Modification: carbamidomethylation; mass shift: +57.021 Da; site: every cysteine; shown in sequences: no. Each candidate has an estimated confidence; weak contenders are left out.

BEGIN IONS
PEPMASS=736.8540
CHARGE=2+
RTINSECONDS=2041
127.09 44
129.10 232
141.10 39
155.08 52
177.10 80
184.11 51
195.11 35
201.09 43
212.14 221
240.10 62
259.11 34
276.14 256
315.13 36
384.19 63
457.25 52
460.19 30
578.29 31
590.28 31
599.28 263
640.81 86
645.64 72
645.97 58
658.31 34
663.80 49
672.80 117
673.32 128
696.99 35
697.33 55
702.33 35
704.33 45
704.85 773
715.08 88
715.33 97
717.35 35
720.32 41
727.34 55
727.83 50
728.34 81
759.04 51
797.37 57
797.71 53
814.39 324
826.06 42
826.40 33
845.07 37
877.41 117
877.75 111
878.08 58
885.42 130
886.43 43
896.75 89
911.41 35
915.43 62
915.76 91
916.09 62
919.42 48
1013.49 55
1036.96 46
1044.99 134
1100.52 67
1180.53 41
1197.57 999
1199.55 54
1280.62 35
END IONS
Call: KM(+15.99)PSQAPMEGQPR (99%)
Mods: oxidation on M2; Chemical formula: C60H101N19O20S2; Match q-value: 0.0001
Annotated peaks: {"212.14": "b2-CH4SO", "259.11": "b2-NH3", "276.14": "b2", "315.13": "int(EGQ)", "384.19": "int(PSQA)", "457.25": "y4", "460.19": "int(M(+15.99)PSQ)", "590.28": "y11-H2O(2+)", "599.28": "y11(2+)", "640.81": "y12-CH4SO(2+)", "663.80": "y12-H2O(2+)", "672.80": "y12(2+)", "704.85": "prec-CH4SO(2+)", "717.35": "y6", "728.34": "prec-NH3(2+)", "797.37": "y7-NH3", "814.39": "y7", "885.42": "y8", "1013.49": "y9", "1100.52": "y10", "1180.53": "y11-NH3", "1197.57": "y11"}

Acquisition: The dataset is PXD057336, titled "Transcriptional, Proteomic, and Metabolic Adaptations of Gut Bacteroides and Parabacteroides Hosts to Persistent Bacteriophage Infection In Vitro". Protease: trypsin. The mass spectrometer used was Orbitrap Exploris 480, with HCD as the fragmentation method.